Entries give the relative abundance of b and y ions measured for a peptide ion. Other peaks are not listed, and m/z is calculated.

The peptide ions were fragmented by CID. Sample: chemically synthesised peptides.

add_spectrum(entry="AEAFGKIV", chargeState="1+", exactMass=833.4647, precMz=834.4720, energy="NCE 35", peak_list=[(272.12,24,"b3"),(359.27,15,"y3"),(416.29,23,"y4"),(419.19,75,"b4"),(476.21,96,"b5"),(563.36,57,"y5"),(604.31,294,"b6"),(634.39,117,"y6"),(717.39,999,"b7"),(763.43,13,"y7")])

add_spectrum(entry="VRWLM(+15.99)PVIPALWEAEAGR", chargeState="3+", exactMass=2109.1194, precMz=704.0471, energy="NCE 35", peak_list=[(221.63,1,"b3^2+"),(232.14,42,"y2"),(252.13,2,"y5^2+"),(256.18,6,"b2"),(278.17,2,"b4^2+"),(303.18,67,"y3"),(351.69,13,"b5^2+"),(400.22,38,"b6^2+"),(409.69,74,"y7^2+"),(432.22,145,"y4"),(442.26,8,"b3"),(449.75,218,"b7^2+"),(466.24,30,"y8^2+"),(501.75,9,"y9^2+"),(503.26,270,"y5"),(506.29,999,"b8^2+"),(550.28,602,"y10^2+"),(554.82,31,"b9^2+"),(555.34,77,"b4"),(590.34,148,"b10^2+"),(606.82,119,"y11^2+"),(632.30,233,"y6"),(646.88,567,"b11^2+"),(656.36,12,"y12^2+"),(739.92,260,"b12^2+"),(778.40,19,"y14^2+"),(799.43,17,"b6"),(804.44,332,"b13^2+"),(818.38,378,"y7"),(834.94,10,"y15^2+"),(839.96,219,"b14^2+"),(898.50,92,"b7"),(904.48,158,"b15^2+"),(927.98,7,"y16^2+"),(931.46,88,"y8"),(968.51,93,"b17^2+"),(1002.50,29,"y9"),(1006.03,10,"y17^2+"),(1011.58,421,"b8"),(1099.55,659,"y10"),(1108.63,3,"b9"),(1179.67,25,"b10"),(1212.64,67,"y11"),(1292.75,38,"b11"),(1311.71,1,"y12"),(1408.76,3,"y13"),(1478.83,1,"b12")])

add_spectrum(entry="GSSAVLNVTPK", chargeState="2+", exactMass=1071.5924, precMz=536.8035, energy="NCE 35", peak_list=[(232.09,5,"b3"),(244.17,408,"y2"),(303.13,84,"b4"),(336.21,3,"y6^2+"),(345.21,999,"y3"),(385.74,15,"y7^2+"),(402.20,320,"b5"),(421.26,9,"y8^2+"),(444.28,96,"y4"),(464.78,215,"y9^2+"),(508.29,22,"y10^2+"),(515.28,257,"b6"),(558.32,439,"y5"),(629.33,49,"b7"),(671.41,854,"y6"),(728.39,431,"b8"),(770.48,367,"y7"),(829.44,515,"b9"),(841.51,78,"y8"),(926.49,26,"b10"),(928.55,39,"y9")])

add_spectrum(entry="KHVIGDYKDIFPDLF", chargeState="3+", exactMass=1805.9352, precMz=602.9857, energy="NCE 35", peak_list=[(183.12,1,"b3^2+"),(266.16,1,"b2"),(268.17,1,"b5^2+"),(279.17,17,"y2"),(365.23,3,"b3"),(394.20,4,"y3"),(407.22,5,"b7^2+"),(471.26,12,"b8^2+"),(478.31,6,"b4"),(491.25,90,"y4"),(497.77,7,"y8^2+"),(528.78,8,"b9^2+"),(535.34,4,"b5"),(579.30,8,"y9^2+"),(585.32,102,"b10^2+"),(638.32,39,"y5"),(650.36,10,"b6"),(658.85,223,"b11^2+"),(665.32,4,"y11^2+"),(707.38,14,"b12^2+"),(721.86,5,"y12^2+"),(751.40,1,"y6"),(764.89,245,"b13^2+"),(771.40,3,"y13^2+"),(813.43,11,"b7"),(821.44,999,"b14^2+"),(839.93,10,"y14^2+"),(866.43,2,"y7"),(941.52,4,"b8"),(994.52,1,"y8"),(1056.55,2,"b9"),(1157.59,1,"y9"),(1169.63,1,"b10")])

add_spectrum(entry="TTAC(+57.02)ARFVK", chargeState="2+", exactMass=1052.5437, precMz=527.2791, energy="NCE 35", peak_list=[(203.10,116,"b2"),(246.18,103,"y2"),(274.14,40,"b3"),(275.18,33,"y4^2+"),(310.70,7,"y5^2+"),(331.16,37,"b6^2+"),(390.71,257,"y6^2+"),(393.25,176,"y3"),(404.69,69,"b7^2+"),(426.23,791,"y7^2+"),(434.17,50,"b4"),(454.23,152,"b8^2+"),(476.76,395,"y8^2+"),(505.21,995,"b5"),(549.35,143,"y4"),(620.39,314,"y5"),(661.31,146,"b6"),(780.42,439,"y6"),(808.38,277,"b7"),(851.46,712,"y7"),(907.45,999,"b8"),(952.50,22,"y8")])

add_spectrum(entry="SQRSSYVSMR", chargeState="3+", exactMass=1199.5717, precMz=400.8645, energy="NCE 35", peak_list=[(153.58,1,"y2^2+"),(175.12,51,"y1"),(197.10,38,"y3^2+"),(216.10,37,"b2"),(230.12,5,"b4^2+"),(246.63,177,"y4^2+"),(273.64,48,"b5^2+"),(306.16,103,"y2"),(328.17,116,"y5^2+"),(355.17,237,"b6^2+"),(371.68,29,"y6^2+"),(372.20,66,"b3"),(393.19,999,"y3"),(404.70,4,"b7^2+"),(415.20,17,"y7^2+"),(448.22,40,"b8^2+"),(459.23,50,"b4"),(492.26,498,"y4"),(493.25,426,"y8^2+"),(513.74,10,"b9^2+"),(546.26,102,"b5"),(557.28,37,"y9^2+"),(655.32,56,"y5"),(709.33,247,"b6"),(742.36,5,"y6"),(808.39,21,"b7"),(829.39,4,"y7"),(895.43,1,"b8")])

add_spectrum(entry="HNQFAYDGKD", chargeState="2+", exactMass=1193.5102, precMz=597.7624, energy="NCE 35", peak_list=[(252.11,203,"b2"),(262.14,61,"y2"),(319.16,541,"y3"),(380.17,94,"b3"),(381.17,8,"b6^2+"),(408.18,11,"y7^2+"),(434.19,272,"y4"),(467.20,31,"b8^2+"),(472.21,7,"y8^2+"),(527.24,215,"b4"),(529.23,20,"y9^2+"),(531.24,125,"b9^2+"),(598.27,5,"b5"),(668.29,122,"y6"),(761.34,560,"b6"),(815.36,203,"y7"),(876.36,999,"b7"),(933.38,454,"b8"),(943.42,185,"y8"),(1057.46,354,"y9"),(1061.48,13,"b9")])

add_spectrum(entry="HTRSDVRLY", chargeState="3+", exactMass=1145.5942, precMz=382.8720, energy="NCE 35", peak_list=[(120.06,1,"b2^2+"),(182.08,64,"y1"),(198.11,38,"b3^2+"),(226.14,2,"y3^2+"),(239.11,27,"b2"),(241.63,88,"b4^2+"),(275.67,5,"y4^2+"),(295.17,31,"y2"),(299.14,346,"b5^2+"),(333.18,1,"y5^2+"),(348.67,12,"b6^2+"),(376.70,16,"y6^2+"),(395.21,6,"b3"),(426.73,49,"b7^2+"),(451.27,63,"y3"),(454.75,55,"y7^2+"),(482.25,14,"b4"),(483.27,71,"b8^2+"),(505.27,999,"y8^2+"),(550.33,380,"y4"),(597.27,24,"b5"),(665.36,16,"y5"),(696.34,2,"b6"),(752.39,21,"y6")])

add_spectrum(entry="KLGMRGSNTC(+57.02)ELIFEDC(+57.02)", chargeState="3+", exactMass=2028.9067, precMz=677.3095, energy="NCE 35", peak_list=[(242.19,5,"b2"),(294.08,108,"y2"),(299.21,3,"b3"),(322.19,2,"b6^2+"),(423.12,57,"y3"),(430.25,49,"b4"),(473.25,16,"b9^2+"),(553.27,35,"b10^2+"),(570.19,284,"y4"),(586.35,12,"b5"),(617.79,60,"b11^2+"),(643.37,15,"b6"),(683.27,17,"y5"),(730.87,999,"b13^2+"),(796.35,34,"y6"),(800.84,11,"y13^2+"),(804.41,439,"b14^2+"),(844.45,27,"b8"),(866.36,13,"y14^2+"),(868.93,687,"b15^2+"),(894.87,11,"y15^2+"),(925.40,49,"y7"),(926.44,655,"b16^2+"),(945.49,15,"b9"),(951.41,19,"y16^2+"),(1085.43,3,"y8"),(1105.52,2,"b10"),(1186.48,1,"y9"),(1234.57,1,"b11"),(1300.52,1,"y10"),(1347.65,1,"b12"),(1444.57,1,"y12")])

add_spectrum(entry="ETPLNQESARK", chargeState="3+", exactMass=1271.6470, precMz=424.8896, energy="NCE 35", peak_list=[(147.11,1,"y1"),(152.11,1,"y2^2+"),(187.63,2,"y3^2+"),(231.10,38,"b2"),(231.15,38,"y4^2+"),(295.67,19,"y5^2+"),(303.21,1,"y2"),(328.15,1,"b3"),(359.70,106,"y6^2+"),(374.25,1,"y3"),(416.72,367,"y7^2+"),(461.28,1,"y4"),(473.26,98,"y8^2+"),(521.79,999,"y9^2+"),(555.28,2,"b5"),(563.78,1,"b10^2+"),(572.31,2,"y10^2+"),(590.33,1,"y5"),(683.34,1,"b6"),(718.38,1,"y6"),(812.38,1,"b7"),(832.43,1,"y7")])